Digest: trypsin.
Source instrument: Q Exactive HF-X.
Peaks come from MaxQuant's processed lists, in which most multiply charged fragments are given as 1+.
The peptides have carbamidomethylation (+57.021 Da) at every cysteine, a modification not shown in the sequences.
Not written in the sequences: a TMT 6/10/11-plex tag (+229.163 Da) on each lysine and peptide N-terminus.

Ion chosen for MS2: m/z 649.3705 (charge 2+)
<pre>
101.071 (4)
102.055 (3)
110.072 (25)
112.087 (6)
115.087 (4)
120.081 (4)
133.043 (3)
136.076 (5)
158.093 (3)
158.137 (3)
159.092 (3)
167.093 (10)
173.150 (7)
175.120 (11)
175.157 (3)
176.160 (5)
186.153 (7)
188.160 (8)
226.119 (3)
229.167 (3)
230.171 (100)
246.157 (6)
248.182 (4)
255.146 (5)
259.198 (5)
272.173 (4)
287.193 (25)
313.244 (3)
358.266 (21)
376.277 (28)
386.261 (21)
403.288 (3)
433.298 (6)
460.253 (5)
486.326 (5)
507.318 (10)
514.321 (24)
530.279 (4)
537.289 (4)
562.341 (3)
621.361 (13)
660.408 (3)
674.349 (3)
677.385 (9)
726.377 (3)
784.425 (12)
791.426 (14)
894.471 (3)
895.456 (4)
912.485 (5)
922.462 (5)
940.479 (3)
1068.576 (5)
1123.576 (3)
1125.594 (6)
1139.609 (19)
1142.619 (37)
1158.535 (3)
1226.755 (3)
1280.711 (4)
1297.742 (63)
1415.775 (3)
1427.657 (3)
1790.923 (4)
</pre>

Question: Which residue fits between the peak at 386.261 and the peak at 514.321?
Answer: The residue matching the gap of 128.060 is glutamine (Q), residue mass 128.059.

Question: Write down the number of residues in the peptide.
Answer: Length: 7 residues.

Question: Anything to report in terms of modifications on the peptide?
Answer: No modification to report.

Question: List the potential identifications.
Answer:
1. GVQYNMK	very strong

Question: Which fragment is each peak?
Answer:
y1: 376.277
y2: 507.318
y3: 621.361
y4: 784.425
y5: 912.485
b1: 287.193
b2: 386.261
b3: 514.321
b4: 677.385
b5: 791.426
b6: 922.462
y5-NH3: 895.456
a1: 259.198
a2: 358.266
a3: 486.326
a6: 894.471
parent: 1297.742
immonium Q: 101.071
immonium Y: 136.076
intact tag: 230.171

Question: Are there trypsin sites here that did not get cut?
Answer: Count: 0.

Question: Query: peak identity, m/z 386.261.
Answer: m/z 386.261 represents b2, namely the first 2 residues (GV), charge 1+.

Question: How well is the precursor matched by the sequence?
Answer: The m/z calculates to 649.3706, so the error is -0.1 ppm.

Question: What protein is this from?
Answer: Rab-like protein 6 (RABL6, Q3YEC7), residues 39 to 45.